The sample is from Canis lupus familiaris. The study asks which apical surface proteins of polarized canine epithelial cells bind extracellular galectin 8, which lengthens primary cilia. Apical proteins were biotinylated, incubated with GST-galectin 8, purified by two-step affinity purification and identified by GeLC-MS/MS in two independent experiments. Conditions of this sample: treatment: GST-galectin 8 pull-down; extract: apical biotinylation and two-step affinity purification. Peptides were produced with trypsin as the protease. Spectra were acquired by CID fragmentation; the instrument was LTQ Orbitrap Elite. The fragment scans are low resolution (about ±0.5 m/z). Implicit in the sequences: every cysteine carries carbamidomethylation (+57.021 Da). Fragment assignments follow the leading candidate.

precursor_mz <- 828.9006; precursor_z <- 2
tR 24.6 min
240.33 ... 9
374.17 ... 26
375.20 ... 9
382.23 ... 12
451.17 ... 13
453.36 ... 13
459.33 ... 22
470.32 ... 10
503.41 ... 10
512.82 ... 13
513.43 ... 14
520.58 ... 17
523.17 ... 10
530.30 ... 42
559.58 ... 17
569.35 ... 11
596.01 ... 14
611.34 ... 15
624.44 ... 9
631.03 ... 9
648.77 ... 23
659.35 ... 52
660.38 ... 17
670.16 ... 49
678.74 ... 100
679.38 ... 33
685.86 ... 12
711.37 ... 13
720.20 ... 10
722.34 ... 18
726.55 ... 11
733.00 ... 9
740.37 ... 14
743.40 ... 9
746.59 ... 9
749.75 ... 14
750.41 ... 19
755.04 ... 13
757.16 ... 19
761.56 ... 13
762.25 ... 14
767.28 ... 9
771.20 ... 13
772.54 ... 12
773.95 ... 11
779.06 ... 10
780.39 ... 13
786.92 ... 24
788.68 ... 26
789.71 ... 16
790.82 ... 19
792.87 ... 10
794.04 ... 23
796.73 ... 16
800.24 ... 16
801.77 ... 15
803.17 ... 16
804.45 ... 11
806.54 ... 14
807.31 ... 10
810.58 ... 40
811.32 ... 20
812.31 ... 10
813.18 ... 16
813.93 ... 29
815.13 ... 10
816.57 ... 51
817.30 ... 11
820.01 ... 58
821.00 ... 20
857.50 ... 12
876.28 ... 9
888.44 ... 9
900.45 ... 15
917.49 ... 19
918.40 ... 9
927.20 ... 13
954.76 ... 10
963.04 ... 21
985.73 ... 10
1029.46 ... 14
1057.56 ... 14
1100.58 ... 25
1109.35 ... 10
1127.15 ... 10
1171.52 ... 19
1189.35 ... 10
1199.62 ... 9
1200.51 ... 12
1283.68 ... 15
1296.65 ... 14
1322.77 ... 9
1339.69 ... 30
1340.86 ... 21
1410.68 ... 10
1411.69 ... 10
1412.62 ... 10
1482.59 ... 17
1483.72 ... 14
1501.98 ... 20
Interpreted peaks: 374.17 [y3] | 375.20 [y3 iso1] | 451.17 [b6-H2O] | 530.30 [y4] | 611.34 [b8] | 659.35 [y5] | 660.38 [y5 iso1] | 678.74 [y12^2] | 722.34 [b9-H2O] | 740.37 [b9] | 820.01 [p-H2O^2] | 900.45 [y7-NH3] | 917.49 [y7] | 918.40 [y7 iso1] | 1029.46 [y8-NH3] | 1283.68 [b13] | 1339.69 [y12-NH3] | 1340.86 [y12-NH3 iso1] | 1410.68 [y13-NH3] | 1482.59 [b15] | 1483.72 [b15 iso1]
Hits: {"ASAAPAAAEEEERQAR": "99%"}
Molecular formula: C66H109N23O27
Calculated mass: 1655.7863 Da
Matched intensity: 30%
Measured neutral mass: 1655.787 Da